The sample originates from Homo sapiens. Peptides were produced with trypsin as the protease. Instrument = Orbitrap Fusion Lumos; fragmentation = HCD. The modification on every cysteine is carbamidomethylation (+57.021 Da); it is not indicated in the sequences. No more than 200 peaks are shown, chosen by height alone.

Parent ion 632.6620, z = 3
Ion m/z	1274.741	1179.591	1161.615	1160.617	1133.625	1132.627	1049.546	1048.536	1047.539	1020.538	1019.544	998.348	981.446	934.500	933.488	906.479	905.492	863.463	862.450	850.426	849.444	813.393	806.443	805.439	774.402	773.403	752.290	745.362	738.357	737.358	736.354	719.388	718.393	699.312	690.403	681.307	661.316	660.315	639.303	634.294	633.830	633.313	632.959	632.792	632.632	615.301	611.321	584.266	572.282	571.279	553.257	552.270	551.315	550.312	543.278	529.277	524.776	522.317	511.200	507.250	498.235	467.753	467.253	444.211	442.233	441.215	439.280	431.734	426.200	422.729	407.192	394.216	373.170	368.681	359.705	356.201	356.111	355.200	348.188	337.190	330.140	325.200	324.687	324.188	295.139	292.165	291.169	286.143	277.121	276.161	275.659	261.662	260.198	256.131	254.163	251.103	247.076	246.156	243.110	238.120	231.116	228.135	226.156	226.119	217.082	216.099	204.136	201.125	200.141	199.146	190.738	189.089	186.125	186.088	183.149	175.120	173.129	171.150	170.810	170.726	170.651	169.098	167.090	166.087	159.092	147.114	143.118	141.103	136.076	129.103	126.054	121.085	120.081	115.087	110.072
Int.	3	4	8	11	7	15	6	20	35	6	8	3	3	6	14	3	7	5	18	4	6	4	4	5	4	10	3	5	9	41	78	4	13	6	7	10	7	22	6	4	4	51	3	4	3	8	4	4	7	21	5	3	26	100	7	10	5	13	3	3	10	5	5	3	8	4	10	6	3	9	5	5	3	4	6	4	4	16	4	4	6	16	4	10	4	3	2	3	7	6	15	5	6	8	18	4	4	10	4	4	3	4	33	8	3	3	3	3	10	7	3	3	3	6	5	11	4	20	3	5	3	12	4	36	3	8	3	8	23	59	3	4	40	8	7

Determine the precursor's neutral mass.
The value is 1894.964 Da, the product of (m/z − 1.00728) and 3.

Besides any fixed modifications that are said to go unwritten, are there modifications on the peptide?
No, none.

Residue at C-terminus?
F, phenylalanine.

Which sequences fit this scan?
RPAPQPASGANIPKESEF
Confidence in the match: high, 99%

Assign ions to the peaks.
immonium F 120.081, immonium F M+1 121.085, internal PA-CO 141.103, y1 166.087, y1 M+1 167.090, internal PA 169.098, internal AN 186.088, internal ES-CO 189.089, internal NI-CO 200.141, internal ASG 216.099, internal ES 217.082, internal PQ 226.119, internal PK 226.156, internal NI 228.135, internal PAS-H2O 238.120, internal GAN 243.110, b2 254.163, internal PAS 256.131, b5++ 275.659, b5++ M+1 276.161, y2-H2O 277.121, b6++ 324.188, b6++ M+1 324.687, b3 325.200, internal SGAN 330.140, internal PKE-H2O 337.190, internal PKE 355.200, internal PKE M+1 356.201, b7++ 359.705, y6++ 368.681, b8-H2O++ 394.216, b9-H2O++ 422.729, b9++ 431.734, internal PKES 442.233, b10++ 467.253, b10++ M+1 467.753, internal PASGAN 498.235, y4 511.200, a5 522.317, b5 550.312, b5 M+1 551.315, internal PKESE 571.279, internal PKESE M+1 572.282, y5 639.303, b7 718.393, y6 736.354, y6 M+1 737.358, y6 M+2 738.357, b8 805.439, b8 M+1 806.443, y16-NH3++ 813.393, y7 849.444, b9 862.450, b10 933.488, b10 M+1 934.500, a11 1019.544, b11 1047.539, b11 M+1 1048.536, b11 M+2 1049.546, a12 1132.627, a12 M+1 1133.625, b12 1160.617, b12 M+1 1161.615